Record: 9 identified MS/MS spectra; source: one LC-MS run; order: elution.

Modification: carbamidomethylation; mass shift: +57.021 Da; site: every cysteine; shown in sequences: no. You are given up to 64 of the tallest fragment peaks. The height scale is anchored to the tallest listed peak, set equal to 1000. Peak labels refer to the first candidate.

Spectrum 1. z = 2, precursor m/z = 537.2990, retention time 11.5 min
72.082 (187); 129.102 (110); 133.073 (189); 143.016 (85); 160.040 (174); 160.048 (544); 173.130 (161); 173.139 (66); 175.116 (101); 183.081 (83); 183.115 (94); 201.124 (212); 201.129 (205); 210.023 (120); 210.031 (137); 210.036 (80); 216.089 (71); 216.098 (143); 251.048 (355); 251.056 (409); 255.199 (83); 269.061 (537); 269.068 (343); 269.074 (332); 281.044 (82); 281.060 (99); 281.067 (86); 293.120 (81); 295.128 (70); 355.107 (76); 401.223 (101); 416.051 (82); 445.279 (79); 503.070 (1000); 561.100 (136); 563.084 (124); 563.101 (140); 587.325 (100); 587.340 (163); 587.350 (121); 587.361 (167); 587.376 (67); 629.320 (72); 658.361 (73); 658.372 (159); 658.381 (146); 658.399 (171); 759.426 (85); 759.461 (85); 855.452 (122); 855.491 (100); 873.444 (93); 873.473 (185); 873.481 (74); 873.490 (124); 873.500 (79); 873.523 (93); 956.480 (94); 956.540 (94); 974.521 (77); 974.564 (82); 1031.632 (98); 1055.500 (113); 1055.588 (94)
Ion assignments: 72.082 immonium V | 129.102 y1-H2O | 173.130 a2 | 183.115 b2-H2O | 201.124 b2 | 445.279 y4 | 587.350 y6 | 629.320 b7 | 658.381 y7 | 759.426 y8 | 855.452 y9-H2O | 873.481 y9 | 974.521 y10
Candidates, best first:
1. VTNTAAALQGK [good]
Error: -3.9 ppm | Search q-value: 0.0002

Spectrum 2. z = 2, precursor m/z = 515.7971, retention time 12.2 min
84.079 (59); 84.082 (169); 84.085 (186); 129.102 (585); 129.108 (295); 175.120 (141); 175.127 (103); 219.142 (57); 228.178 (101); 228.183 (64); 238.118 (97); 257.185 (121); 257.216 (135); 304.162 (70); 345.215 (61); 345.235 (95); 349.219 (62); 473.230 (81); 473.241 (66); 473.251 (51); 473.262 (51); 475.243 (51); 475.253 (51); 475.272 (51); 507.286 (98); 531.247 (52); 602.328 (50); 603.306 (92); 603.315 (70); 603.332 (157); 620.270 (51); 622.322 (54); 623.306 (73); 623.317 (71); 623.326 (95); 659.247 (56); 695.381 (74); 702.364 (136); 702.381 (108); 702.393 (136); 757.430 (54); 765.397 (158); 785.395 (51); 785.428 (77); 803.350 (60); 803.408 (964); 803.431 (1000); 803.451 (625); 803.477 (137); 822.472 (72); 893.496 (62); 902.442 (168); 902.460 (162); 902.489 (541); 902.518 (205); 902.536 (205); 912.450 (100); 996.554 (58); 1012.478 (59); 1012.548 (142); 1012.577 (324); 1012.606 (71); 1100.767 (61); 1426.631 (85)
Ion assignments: 84.082 immonium K-NH3 | 175.120 y1 | 507.286 parent-NH3^2+ | 603.306 y5 | 702.381 y6 | 785.428 y7-H2O | 803.431 y7 | 902.489 y8
Candidates, best first:
1. KVTVEEAVR [firm]
Error: -2.1 ppm | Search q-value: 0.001 | Source protein: Transaldolase (tal, A0ABM9H2A7)

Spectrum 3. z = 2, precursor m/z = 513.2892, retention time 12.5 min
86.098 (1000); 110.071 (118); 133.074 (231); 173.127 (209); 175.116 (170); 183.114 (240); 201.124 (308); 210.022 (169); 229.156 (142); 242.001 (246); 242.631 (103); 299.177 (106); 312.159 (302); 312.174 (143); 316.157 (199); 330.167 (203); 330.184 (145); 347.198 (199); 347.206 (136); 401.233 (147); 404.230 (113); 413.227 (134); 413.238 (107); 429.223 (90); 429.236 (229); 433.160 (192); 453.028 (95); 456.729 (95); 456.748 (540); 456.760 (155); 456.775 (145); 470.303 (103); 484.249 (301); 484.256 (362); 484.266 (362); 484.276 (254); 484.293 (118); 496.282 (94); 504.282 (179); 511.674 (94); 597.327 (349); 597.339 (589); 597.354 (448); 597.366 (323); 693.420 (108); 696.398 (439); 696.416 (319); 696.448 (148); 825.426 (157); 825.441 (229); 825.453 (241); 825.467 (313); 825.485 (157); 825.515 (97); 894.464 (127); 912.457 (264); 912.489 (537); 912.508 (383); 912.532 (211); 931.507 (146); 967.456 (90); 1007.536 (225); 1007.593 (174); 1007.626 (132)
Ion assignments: 86.098 immonium L/I | 110.071 immonium H | 173.127 a2 | 175.116 y1 | 183.114 b2-H2O | 201.124 b2 | 242.631 y4^2+ | 299.177 y5^2+ | 312.159 b3-H2O | 330.167 b3 | 347.206 y3 | 404.230 y7-H2O^2+ | 413.238 y7^2+ | 429.236 b4 | 456.748 y8^2+ | 484.266 y4 | 504.282 parent-H2O^2+ | 597.354 y5 | 696.416 y6 | 825.453 y7 | 894.464 y8-H2O | 912.489 y8
Candidates, best first:
1. ISEVLHTAR [firm]
Error: -2.6 ppm | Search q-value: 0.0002

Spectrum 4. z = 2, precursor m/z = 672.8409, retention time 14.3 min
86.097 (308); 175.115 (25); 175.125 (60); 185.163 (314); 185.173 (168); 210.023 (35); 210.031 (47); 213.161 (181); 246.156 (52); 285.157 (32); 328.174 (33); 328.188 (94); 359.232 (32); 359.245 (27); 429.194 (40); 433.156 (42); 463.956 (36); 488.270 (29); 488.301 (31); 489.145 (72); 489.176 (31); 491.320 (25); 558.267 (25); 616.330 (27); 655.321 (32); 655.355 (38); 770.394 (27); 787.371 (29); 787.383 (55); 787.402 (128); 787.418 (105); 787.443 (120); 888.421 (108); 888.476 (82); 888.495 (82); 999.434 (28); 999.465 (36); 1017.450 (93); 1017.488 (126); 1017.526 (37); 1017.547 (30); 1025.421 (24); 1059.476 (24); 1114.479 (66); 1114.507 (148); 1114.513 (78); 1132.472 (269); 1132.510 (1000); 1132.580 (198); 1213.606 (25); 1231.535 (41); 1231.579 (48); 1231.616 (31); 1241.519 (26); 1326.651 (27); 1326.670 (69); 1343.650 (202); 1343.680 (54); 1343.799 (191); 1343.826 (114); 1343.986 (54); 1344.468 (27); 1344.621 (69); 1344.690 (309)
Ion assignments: 86.097 immonium L/I | 175.115 y1 | 185.163 a2 | 213.161 b2 | 246.156 y2 | 328.174 y6-H2O^2+ | 328.188 b3 | 359.245 y3 | 488.270 y4 | 558.267 b5 | 616.330 y5 | 655.355 y6-H2O | 770.394 y7-NH3 | 787.402 y7 | 999.465 y9-H2O | 1017.488 y9 | 1114.513 y10-H2O | 1132.510 y10 | 1231.579 y11
Candidates, best first:
1. IVDETNGQELAR [firm]
Error: -0.6 ppm | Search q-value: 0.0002 | Source protein: Tellurium resistance protein TerD (SGL43_04854, A0ABN8V598)

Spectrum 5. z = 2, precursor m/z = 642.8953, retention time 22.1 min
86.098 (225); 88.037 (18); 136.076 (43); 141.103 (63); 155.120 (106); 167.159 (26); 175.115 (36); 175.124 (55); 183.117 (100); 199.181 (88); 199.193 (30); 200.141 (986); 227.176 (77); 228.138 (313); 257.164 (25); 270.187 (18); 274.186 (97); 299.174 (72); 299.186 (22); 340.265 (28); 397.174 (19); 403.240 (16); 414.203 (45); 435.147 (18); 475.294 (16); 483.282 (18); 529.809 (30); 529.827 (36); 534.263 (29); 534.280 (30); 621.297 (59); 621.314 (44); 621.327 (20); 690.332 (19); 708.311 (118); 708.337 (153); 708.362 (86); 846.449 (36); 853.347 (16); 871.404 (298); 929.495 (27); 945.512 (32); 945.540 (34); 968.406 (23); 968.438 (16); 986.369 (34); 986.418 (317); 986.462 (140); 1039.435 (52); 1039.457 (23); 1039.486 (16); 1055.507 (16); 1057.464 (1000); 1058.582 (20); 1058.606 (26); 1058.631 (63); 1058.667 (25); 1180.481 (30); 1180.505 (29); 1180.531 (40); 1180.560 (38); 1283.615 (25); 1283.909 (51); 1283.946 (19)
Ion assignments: 86.098 immonium L/I | 199.181 a2 | 227.176 b2 | 340.265 b3 | 475.294 y5 | 529.809 y10^2+ | 945.540 y9 | 1058.631 y10
Candidates, best first:
1. LILVDKQGITGK [good]
Error: -4.1 ppm | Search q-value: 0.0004
Likely co-fragmented peptide: NIADYSSMEVR (2+), giving 228.138 b2 | 299.174 b3 | 414.203 b4 | 708.337 y6 | 871.404 y7 | 1057.464 y9

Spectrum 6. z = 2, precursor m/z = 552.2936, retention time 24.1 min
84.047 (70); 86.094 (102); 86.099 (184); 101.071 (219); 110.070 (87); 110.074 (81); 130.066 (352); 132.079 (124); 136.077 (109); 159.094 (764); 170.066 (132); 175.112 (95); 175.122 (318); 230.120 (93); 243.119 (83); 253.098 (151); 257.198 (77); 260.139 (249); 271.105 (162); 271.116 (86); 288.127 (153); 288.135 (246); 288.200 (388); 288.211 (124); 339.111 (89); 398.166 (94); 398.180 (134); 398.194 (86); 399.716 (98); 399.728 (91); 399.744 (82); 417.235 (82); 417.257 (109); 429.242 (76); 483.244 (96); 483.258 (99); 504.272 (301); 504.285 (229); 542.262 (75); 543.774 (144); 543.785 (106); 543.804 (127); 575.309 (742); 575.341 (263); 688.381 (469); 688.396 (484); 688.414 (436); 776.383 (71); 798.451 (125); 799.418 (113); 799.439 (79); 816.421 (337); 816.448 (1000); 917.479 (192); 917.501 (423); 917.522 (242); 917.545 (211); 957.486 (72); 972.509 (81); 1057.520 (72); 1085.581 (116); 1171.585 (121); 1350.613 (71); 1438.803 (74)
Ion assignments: 86.094 immonium L/I | 101.071 immonium Q | 159.094 immonium W | 175.122 y1 | 260.139 a2 | 288.135 b2 | 288.200 y2 | 398.180 b3-H2O | 399.728 y7-H2O^2+ | 417.235 y3 | 504.272 y4 | 543.785 parent-NH3^2+ | 575.309 y5 | 688.396 y6 | 798.451 y7-H2O | 799.439 y7-NH3 | 816.448 y7 | 917.501 y8
Candidates, best first:
1. WTQLASEIR [firm]
Error: -4.0 ppm | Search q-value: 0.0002 | Source protein: Adenosylhomocysteinase (ahcY, A0ABM9H7V4)

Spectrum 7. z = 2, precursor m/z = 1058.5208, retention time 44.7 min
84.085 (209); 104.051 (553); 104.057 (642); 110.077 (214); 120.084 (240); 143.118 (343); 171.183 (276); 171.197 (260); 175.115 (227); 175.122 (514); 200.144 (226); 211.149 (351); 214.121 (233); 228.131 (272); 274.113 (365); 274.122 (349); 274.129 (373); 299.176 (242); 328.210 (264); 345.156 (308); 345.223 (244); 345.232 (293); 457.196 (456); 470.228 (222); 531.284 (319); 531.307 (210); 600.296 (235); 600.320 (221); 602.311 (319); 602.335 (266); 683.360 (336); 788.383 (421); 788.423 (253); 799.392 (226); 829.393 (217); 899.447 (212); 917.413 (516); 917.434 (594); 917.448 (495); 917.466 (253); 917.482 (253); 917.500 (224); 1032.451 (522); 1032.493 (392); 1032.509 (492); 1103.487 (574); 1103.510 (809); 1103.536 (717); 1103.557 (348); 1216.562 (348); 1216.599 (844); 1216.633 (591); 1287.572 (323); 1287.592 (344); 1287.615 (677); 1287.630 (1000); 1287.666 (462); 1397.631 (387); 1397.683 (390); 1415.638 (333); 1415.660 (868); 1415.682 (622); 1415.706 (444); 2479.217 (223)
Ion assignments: 104.051 immonium M | 175.122 y1 | 274.122 b3 | 345.223 y3 | 531.284 y5 | 600.296 y11-NH3^2+ | 600.320 b6 | 602.335 y6 | 683.360 b7-H2O | 899.447 y8-H2O | 917.448 y8 | 1032.493 y9 | 1103.510 y10 | 1216.599 y11 | 1287.630 y12 | 1397.683 y13-H2O | 1415.682 y13
Candidates, best first:
1. AAMVNLTQALADEWAGEGIR [firm]
Error: -7.0 ppm | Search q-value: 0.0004 | Source protein: 2-C-methyl-D-erythritol 4-phosphate cytidylyltransferase (ispD, A0ABM9GVI3)

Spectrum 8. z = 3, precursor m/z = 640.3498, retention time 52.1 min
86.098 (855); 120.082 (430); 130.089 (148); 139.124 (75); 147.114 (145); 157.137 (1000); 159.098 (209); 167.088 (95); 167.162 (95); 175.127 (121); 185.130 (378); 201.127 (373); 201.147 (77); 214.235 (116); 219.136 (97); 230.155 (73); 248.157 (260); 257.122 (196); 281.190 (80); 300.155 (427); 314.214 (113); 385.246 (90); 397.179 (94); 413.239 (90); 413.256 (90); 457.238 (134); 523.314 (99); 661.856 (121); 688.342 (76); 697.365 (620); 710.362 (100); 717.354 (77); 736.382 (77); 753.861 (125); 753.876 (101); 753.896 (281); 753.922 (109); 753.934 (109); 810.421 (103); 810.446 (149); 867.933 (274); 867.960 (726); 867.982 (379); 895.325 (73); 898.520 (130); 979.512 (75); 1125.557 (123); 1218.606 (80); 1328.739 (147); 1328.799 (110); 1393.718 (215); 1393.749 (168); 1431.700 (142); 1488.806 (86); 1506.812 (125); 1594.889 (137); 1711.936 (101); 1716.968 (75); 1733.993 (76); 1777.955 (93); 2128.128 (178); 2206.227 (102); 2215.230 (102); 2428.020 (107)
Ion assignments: 86.098 immonium L/I | 120.082 immonium F | 147.114 y1 | 185.130 b2 | 248.157 y2 | 300.155 b3 | 385.246 a4 | 413.239 b4 | 688.342 y11-H2O^2+ | 697.365 y11^2+ | 710.362 y5 | 753.896 y12^2+ | 810.446 y13^2+ | 867.960 y14^2+ | 1393.718 y11 | 1488.806 y12-H2O | 1506.812 y12
Candidates, best first:
1. ALDLIAEVDRIFWETK [good]
Error: +3.9 ppm | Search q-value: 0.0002 | Source protein: Superoxide dismutase, Ni (sodN, A0A423V3N0)

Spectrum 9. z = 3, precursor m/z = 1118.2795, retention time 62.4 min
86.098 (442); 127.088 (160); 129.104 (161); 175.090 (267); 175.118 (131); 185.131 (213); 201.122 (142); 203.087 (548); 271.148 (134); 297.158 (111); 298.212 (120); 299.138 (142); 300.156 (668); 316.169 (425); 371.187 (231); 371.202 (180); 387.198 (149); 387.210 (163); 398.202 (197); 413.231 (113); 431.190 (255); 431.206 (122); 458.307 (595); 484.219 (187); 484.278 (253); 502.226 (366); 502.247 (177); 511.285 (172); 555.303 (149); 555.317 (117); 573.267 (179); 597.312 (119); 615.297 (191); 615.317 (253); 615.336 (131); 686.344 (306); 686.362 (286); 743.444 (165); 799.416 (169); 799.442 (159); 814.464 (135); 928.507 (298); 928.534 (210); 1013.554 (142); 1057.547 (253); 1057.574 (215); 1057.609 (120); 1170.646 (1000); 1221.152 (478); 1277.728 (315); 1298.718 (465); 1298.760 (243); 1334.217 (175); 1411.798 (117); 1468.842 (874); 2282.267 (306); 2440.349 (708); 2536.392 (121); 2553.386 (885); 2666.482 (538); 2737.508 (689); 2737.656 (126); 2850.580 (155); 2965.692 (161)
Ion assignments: 86.098 immonium L/I | 175.090 a2 | 175.118 y1 | 201.122 int(TV) | 203.087 b2 | 298.212 int(IAI) | 300.156 int(LAD) | 316.169 b3 | 387.210 b4 | 458.307 y4 | 484.219 b5-H2O | 502.226 b5 | 555.317 y5-H2O | 597.312 b6-H2O | 615.317 b6 | 686.362 b7 | 743.444 y7 | 799.442 b8 | 814.464 y8 | 928.534 y9 | 1013.554 b10 | 1057.574 y10 | 1170.646 y11 | 1221.152 y24^2+ | 1277.728 y25^2+ | 1298.760 y12 | 1334.217 b27^2+ | 1468.842 y14 | 2536.392 y25-H2O
Candidates, best first:
1. AMLADIAILTGGTVISEEVGLKLENAGLDLLGR [firm]
Error: -4.7 ppm | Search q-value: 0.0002 | Source protein: Chaperonin GroEL (groL, A0A423V5M7)

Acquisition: Source species: Streptomyces globisporus. Streptomyces isolates from the rhizosphere of wild medicinal plants are screened for novel bioactive compounds, with shotgun proteomics used to support discovery and characterization. Isolates were grown in ISP-4 broth for three days and their intracellular proteins were profiled. Recorded for this sample: material: mycelium; setting: rhizosphere isolate of wild medicinal plants; medium: ISP-4 broth; time: 3 days growth; extract: intracellular proteins, tryptic digest. The enzyme used for digestion was trypsin. The measurements were made on TripleTOF 5600.